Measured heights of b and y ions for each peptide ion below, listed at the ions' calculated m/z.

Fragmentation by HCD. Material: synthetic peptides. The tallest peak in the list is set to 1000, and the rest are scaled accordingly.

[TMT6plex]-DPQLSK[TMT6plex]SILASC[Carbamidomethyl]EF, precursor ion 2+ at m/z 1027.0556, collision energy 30
295.129 ... 20 [y_2]
345.197 ... 1000 [b_1]
455.159 ... 40 [y_3]
542.192 ... 20 [y_4]
570.308 ... 90 [b_3]
607.861 ... 160 [b_7++]
613.229 ... 20 [y_5]
664.403 ... 350 [b_8++]
683.393 ... 90 [b_4]
720.945 ... 670 [b_9++]
726.313 ... 30 [y_6]
756.464 ... 620 [b_10++]
770.425 ... 30 [b_5]
799.980 ... 270 [b_11++]
839.397 ... 20 [y_7]
854.961 ... 110 [y_13++]
879.995 ... 210 [b_12++]
944.516 ... 600 [b_13++]
1127.682 ... 30 [b_6]
1214.714 ... 20 [b_7]
1283.687 ... 50 [y_9]
1327.799 ... 40 [b_8]
1370.719 ... 80 [y_10]
1440.883 ... 40 [b_9]
1511.920 ... 30 [b_10]
1708.914 ... 190 [y_13]

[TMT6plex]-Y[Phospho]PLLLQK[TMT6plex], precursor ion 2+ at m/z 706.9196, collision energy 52
376.276 ... 350 [y_1]
473.200 ... 1000 [b_1]
504.334 ... 230 [y_2]
570.253 ... 240 [b_2]
617.418 ... 140 [y_3]
683.337 ... 250 [b_3]
730.502 ... 50 [y_4]
796.421 ... 70 [b_4]
909.505 ... 30 [b_5]

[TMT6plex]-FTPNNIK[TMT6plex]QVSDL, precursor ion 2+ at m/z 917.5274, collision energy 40
247.129 ... 10 [y_2]
377.239 ... 1000 [b_1]
478.286 ... 640 [b_2]
637.387 ... 220 [b_7++]
678.888 ... 10 [y_10++]
689.382 ... 130 [b_4]
701.416 ... 170 [b_8++]
750.951 ... 30 [b_9++]
794.467 ... 20 [b_10++]
803.425 ... 320 [b_5]
851.980 ... 40 [b_11++]
916.509 ... 130 [b_6]
918.546 ... 160 [y_6]
1031.630 ... 40 [y_7]
1145.673 ... 20 [y_8]
1259.716 ... 20 [y_9]
1356.768 ... 70 [y_10]